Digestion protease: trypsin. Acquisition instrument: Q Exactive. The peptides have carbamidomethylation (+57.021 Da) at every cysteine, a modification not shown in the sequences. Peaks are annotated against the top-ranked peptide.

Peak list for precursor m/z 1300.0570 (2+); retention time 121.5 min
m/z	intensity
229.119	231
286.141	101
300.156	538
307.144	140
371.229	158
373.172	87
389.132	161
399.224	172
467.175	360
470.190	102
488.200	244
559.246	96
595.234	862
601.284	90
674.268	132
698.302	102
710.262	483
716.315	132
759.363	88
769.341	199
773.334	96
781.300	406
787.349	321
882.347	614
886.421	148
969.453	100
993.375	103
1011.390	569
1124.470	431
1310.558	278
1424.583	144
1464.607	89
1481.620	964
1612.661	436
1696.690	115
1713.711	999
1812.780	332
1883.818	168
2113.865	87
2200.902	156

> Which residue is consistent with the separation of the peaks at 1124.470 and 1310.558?
The two peaks differ by 186.088; this matches tryptophan (W), residue mass 186.079.

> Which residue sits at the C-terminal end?
It is lysine (K).

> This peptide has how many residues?
The peptide has 24 residues.

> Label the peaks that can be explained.
y2 (307.144), y3 (467.175), y5 (595.234), y6 (710.262), y7 (781.300), y8 (882.347), y9 (1011.390), y10 (1124.470), y11 (1310.558), y13 (1481.620), y14 (1612.661), y15 (1713.711), y16 (1812.780), y17 (1883.818), y19 (2113.865), y20 (2200.902), b2 (229.119), b3 (300.156), b4 (399.224), b6 (601.284), b7 (716.315), b8 (787.349), b9 (886.421), y9-18 (993.375), y13-17 (1464.607), y15-17 (1696.690), b7-18 (698.302), b8-18 (769.341), b10-18 (969.453), a4 (371.229), DAV internal (286.141), DAVS internal (373.172), SDDA internal (389.132)

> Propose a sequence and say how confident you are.
LDAVSDDAVTMGNWLETADGACCK
Reliability: secure, 99%

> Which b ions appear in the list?
b2, b3, b4, b6, b7, b8 and b9.

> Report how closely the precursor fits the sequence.
Since the calculated m/z is 1300.0591, the error works out to -1.6 ppm.

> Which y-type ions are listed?
y2, y3, y5, y6, y7, y8, y9, y10, y11, y13, y14, y15, y16, y17, y19 and y20.

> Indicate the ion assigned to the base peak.
That's y15 at m/z 1713.711, in other words the last 15 residues (TMGNWLETADGACCK), charge 1+.